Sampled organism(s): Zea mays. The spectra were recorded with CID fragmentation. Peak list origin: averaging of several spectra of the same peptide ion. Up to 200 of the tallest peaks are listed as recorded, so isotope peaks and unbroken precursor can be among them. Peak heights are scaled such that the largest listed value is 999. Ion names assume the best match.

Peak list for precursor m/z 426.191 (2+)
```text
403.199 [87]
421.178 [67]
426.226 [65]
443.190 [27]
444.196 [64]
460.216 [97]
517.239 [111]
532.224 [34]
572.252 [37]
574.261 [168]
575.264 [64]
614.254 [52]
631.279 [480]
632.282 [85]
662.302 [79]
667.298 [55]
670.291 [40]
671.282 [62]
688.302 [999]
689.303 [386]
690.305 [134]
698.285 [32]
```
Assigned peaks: 403.199 is y5; 443.190 is y6-NH3; 460.216 is y6; 517.239 is y7; 574.261 is y8; 575.264 is y8 iso1; 614.254 is y9-NH3; 631.279 is y9; 632.282 is y9 iso1; 688.302 is y10; 689.303 is y10 iso1; 690.305 is y10 iso2
Leading candidate: YGGGGGGGGGR
ID confidence: 99%
Formula: C33H50N14O13